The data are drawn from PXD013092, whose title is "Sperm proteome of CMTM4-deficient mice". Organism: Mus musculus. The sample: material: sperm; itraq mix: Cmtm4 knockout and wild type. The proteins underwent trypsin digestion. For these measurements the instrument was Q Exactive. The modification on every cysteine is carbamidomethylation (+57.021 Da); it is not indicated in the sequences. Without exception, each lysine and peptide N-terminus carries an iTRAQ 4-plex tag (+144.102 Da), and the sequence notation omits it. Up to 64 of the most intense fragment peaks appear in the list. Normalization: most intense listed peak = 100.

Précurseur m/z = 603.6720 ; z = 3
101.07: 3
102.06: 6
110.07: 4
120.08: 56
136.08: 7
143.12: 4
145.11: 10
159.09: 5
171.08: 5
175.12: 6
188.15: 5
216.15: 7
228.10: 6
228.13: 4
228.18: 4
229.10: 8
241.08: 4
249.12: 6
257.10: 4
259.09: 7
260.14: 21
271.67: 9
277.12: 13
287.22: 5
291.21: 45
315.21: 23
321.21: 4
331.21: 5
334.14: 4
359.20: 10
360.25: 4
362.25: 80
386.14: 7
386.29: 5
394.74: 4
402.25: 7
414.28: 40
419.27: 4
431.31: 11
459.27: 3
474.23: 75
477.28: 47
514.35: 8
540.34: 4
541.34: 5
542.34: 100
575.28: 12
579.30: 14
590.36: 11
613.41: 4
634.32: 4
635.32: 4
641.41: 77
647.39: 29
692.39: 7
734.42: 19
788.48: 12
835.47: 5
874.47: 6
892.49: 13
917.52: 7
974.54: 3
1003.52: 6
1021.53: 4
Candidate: AVVQVFEGTSGIDAK
Match confidence: secure
Modifications: only the fixed ones
Calculated mass: 1807.9923 Da
Explained intensity: 71%
Backbone bonds with an ion: 14 of 14
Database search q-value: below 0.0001
From protein: V-type proton ATPase subunit B, brain isoform (Atp6v1b2, P62814)
Location: 94-108
Species: Mus musculus
Neutral mass: 1807.994 Da
Stretches of unproven order: none
Fragment assignments:
101.07: 3 Imm-Q
102.06: 6 Imm-E
110.07: 4 unassigned
120.08: 56 Imm-F
136.08: 7 unassigned
143.12: 4 unassigned
145.11: 10 whole tag
159.09: 5 unassigned
171.08: 5 unassigned
175.12: 6 unassigned
188.15: 5 a1
216.15: 7 b1
228.10: 6 unassigned
228.13: 4 VQ internal
228.18: 4 unassigned
229.10: 8 unassigned
241.08: 4 unassigned
249.12: 6 FE-CO internal
257.10: 4 unassigned
259.09: 7 unassigned
260.14: 21 unassigned
271.67: 9 unassigned
277.12: 13 FE internal
287.22: 5 a2
291.21: 45 y1
315.21: 23 b2
321.21: 4 unassigned
331.21: 5 unassigned
334.14: 4 FEG internal
359.20: 10 unassigned
360.25: 4 unassigned
362.25: 80 y2
386.14: 7 unassigned
386.29: 5 a3
394.74: 4 unassigned
402.25: 7 unassigned
414.28: 40 b3
419.27: 4 unassigned
431.31: 11 unassigned
459.27: 3 y3-H2O
474.23: 75 unassigned
477.28: 47 y3
514.35: 8 a4
540.34: 4 unassigned
541.34: 5 unassigned
542.34: 100 b4
575.28: 12 unassigned
579.30: 14 unassigned
590.36: 11 y4
613.41: 4 a5
634.32: 4 unassigned
635.32: 4 unassigned
641.41: 77 b5
647.39: 29 y5
692.39: 7 unassigned
734.42: 19 y6
788.48: 12 b6
835.47: 5 y7
874.47: 6 y8-H2O
892.49: 13 y8
917.52: 7 b7
974.54: 3 b8
1003.52: 6 y9-H2O
1021.53: 4 y9